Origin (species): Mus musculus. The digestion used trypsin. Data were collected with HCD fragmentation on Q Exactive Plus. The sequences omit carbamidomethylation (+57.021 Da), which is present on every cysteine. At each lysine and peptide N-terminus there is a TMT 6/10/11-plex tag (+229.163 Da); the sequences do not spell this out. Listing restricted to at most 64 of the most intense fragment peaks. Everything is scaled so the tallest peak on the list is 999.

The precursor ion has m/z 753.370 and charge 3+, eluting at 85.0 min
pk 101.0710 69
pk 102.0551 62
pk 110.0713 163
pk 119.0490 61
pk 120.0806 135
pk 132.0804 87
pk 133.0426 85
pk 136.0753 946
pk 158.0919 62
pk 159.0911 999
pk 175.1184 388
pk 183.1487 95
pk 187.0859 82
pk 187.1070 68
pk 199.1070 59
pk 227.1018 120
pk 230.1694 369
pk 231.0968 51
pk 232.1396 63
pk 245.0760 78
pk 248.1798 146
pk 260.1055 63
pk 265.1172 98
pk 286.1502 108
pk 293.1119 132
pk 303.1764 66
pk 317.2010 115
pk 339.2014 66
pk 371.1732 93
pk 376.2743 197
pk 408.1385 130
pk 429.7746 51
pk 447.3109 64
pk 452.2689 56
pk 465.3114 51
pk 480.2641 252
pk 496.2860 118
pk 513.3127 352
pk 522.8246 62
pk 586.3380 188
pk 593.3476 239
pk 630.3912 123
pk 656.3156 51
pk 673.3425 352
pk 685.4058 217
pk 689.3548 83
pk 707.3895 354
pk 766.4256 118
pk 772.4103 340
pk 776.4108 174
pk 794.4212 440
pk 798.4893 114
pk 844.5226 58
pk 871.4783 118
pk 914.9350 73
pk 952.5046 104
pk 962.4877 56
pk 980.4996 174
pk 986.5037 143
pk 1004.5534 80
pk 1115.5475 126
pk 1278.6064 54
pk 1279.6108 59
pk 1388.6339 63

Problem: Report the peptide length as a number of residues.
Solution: Peptide length = 16 residues.

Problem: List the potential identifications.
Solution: SYLNSWYEDVVCPIQR [99%]

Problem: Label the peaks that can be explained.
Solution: 175.1184: y1; 303.1764: y2; 513.3127: y4; 673.3425: y5; 772.4103: y6; 871.4783: y7; 986.5037: y8; 1115.5475: y9; 1278.6064: y10; 317.2010: b1; 480.2641: b2; 593.3476: b3; 707.3895: b4; 794.4212: b5; 980.4996: b6; 158.0919: y1-17; 286.1502: y2-17; 496.2860: y4-17; 656.3156: y5-17; 776.4108: b5-18; 962.4877: b6-18; 452.2689: a2; 766.4256: a5; 952.5046: a6; 245.0760: int. ED; 260.1055: int. VC; 265.1172: int. YE-28; 293.1119: int. YE; 339.2014: int. PIQ; 371.1732: int. CPI; 408.1385: int. YED; 101.0710: immonium Q; 102.0551: immonium E; 133.0426: immonium C(cam); 136.0753: immonium Y; 159.0911: immonium W; 230.1694: cleaved tag; 1279.6108: y10 isotope

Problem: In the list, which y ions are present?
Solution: y1, y2, y4, y5, y6, y7, y8, y9 and y10.

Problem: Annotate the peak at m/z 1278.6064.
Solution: The peak at m/z 1278.6064 is assigned to y10, which represents the last 10 residues (YEDVVCPIQR), charge 1+.